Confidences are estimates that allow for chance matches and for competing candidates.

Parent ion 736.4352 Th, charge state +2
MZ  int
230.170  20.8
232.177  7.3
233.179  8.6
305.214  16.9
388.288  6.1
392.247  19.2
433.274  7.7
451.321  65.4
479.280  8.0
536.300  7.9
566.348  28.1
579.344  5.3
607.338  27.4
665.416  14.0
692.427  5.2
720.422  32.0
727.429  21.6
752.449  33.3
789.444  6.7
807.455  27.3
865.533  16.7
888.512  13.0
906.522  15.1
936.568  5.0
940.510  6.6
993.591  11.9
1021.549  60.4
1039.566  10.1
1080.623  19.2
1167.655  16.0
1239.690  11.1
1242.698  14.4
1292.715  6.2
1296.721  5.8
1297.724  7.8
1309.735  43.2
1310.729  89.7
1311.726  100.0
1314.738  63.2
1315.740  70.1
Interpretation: [TMTpro]-SSGALSVDK[TMTpro] - 99%
PTMs: a TMTpro tag on the N-terminus and a TMTpro tag on K9 | Molecular formula: C51[13C]14H112N12[15N]4O21 | Error: +1.3 ppm | Share of listed intensity explained: 49% | Backbone bonds with an ion: 8 of 8 | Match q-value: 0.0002 | Protein: Microtubule-associated protein 4 (Map4, P27546) | Organism: Mus musculus
Peak labels:
  451.321 y1 +K[TMTpro]
  566.348 y2 +D
  665.416 y3 +V
  752.449 y4 +S
  865.533 y5 +L
  433.274 y5++
  936.568 y6 +A
  993.591 y7 +G
  1080.623 y8 +S
  392.247 b1 +[TMTpro]-S
  479.280 b2 +S
  536.300 b3 +G
  607.338 b4 +A
  720.422 b5 +L
  807.455 b6 +S
  906.522 b7 +V
  1021.549 b8 +D
  789.444 b6-H2O
  888.512 b7-H2O
  579.344 a4
  692.427 a5
  727.429 p-H2O++
  305.214 whole tag

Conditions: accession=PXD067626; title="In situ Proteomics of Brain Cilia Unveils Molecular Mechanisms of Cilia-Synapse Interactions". This sample is of Mus musculus origin. Experimental condition: extract: streptavidin-enriched biotinylated proteins; fraction: fraction 6. Proteolysis was carried out with trypsin. The fragments were produced by HCD.